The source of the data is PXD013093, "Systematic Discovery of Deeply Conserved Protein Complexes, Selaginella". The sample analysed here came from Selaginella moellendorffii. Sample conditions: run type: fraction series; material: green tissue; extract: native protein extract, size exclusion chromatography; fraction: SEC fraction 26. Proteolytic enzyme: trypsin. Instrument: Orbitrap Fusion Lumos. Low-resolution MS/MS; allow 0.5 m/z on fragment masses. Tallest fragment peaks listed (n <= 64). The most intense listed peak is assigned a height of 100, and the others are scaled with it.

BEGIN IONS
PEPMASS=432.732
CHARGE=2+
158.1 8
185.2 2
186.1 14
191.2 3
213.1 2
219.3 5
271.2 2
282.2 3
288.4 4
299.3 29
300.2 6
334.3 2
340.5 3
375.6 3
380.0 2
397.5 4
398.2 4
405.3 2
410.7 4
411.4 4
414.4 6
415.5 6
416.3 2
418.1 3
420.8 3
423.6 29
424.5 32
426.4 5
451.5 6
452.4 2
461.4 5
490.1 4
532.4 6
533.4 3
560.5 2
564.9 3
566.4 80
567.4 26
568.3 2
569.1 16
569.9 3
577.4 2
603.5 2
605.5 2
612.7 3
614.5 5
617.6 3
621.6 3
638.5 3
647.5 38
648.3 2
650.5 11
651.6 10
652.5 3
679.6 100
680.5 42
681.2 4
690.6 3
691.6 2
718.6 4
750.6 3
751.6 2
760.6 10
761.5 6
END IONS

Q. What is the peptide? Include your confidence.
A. NAIDYIR
ID confidence: very high

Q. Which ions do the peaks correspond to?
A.
* 158.1 = a2 or y1-NH3
* 186.1 = b2
* 282.2 = b3-NH3
* 288.4 = y2
* 299.3 = b3
* 414.4 = b4
* 423.6 = precursor-H2O^2
* 451.5 = y3
* 452.4 = y3 M+1
* 566.4 = y4
* 567.4 = y4 M+1
* 577.4 = b5
* 679.6 = y5
* 680.5 = y5 M+1
* 690.6 = b6
* 750.6 = y6
* 751.6 = y6 M+1

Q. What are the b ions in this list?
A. b2, b3, b4, b5 and b6.

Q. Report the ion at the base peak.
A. For m/z 679.6, the assignment is y5: the last 5 residues (IDYIR), charge 1+.

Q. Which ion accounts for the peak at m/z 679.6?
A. m/z 679.6: y5, the last 5 residues (IDYIR), charge 1+.

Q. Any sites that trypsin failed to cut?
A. Missed sites: 0.